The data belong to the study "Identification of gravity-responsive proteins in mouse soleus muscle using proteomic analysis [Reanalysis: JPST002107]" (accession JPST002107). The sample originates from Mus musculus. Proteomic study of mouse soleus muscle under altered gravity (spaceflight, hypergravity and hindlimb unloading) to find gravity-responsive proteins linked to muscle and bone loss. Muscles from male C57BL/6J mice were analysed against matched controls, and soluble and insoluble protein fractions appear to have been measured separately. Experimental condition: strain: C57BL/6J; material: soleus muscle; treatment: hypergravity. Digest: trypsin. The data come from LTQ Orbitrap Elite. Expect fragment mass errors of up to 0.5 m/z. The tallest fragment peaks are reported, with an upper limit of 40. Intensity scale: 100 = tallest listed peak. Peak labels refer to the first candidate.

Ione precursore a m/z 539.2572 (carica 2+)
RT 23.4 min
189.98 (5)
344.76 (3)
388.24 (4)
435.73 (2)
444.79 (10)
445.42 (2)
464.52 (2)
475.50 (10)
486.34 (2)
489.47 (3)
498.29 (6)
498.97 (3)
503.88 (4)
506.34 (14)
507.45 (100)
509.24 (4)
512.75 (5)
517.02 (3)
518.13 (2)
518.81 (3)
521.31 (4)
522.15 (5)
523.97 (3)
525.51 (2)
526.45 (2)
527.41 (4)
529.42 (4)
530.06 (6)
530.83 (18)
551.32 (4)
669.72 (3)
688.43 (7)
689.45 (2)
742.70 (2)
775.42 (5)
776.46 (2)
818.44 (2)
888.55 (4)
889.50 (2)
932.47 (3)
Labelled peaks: y5 at 551.32, y6 at 688.43, y6²⁺ at 344.76, y7 at 775.42, y7²⁺ at 388.24, y8 at 888.55, y8²⁺ at 444.79, b1 at 189.98, b4 at 527.41, b4-H2O at 509.24, y6 M+1 at 689.45, y7 M+1 at 776.46, y8 M+1 at 889.50
Candidates:
  [Acetyl]-M[Oxidation]LSHSAM[Oxidation]VK (confidence 0.99)
Elemental formula: C44H76N12O15S2; Calculated mass: 1076.4995 Da; Precursor mass error: +0.4 ppm; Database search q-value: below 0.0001; Protein: Myozenin-2 (Myoz2, Q9JJW5); Protein positions: 1-9; Precursor neutral mass: 1076.500 Da